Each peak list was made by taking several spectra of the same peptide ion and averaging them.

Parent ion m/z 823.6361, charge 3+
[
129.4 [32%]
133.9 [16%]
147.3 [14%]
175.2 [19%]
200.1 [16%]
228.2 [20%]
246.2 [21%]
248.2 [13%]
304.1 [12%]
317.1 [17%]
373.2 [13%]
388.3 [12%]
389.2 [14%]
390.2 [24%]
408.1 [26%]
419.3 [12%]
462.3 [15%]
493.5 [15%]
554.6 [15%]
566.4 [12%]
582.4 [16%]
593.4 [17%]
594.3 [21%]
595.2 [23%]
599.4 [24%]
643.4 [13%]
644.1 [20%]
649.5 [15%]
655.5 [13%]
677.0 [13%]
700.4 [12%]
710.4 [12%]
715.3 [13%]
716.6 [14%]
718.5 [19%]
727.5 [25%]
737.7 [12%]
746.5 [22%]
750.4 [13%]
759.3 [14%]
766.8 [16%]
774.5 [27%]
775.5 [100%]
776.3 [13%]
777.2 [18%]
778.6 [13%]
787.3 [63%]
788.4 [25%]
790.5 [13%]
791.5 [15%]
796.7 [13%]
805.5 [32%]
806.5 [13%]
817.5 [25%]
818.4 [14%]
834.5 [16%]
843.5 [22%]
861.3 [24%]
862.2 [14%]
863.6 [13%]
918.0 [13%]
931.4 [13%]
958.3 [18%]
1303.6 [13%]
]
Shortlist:
- C(+57.02)SC(+57.02)INLSTDDDDDDEDHDEAK (confidence 0.99)
Formula: C93H141N27O48S2
Calculated mass: 2467.8864 Da
Bonds covered: 10 of 20
Order taken from the database: C1-S2, I4-N5, S7-D10, E15-D16, D18-A20
Peak annotations: 147.3 (y(1)), 462.3 (y(4)), 599.4 (y(5)), 843.5 (y(7)), 958.3 (y(8)), 1303.6 (y(11)), 861.3 (y(15)^2), 918.0 (y(16)^2), 248.2 (b(2)), 408.1 (b(3)), 200.1 (y(2)-H2O), 582.4 (y(5)-NH3), 390.2 (b(3)-H2O)

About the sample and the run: The sample analysed here came from Zea mays. Fragmentation | HCD. Fragment m/z values are accurate only to about 0.5.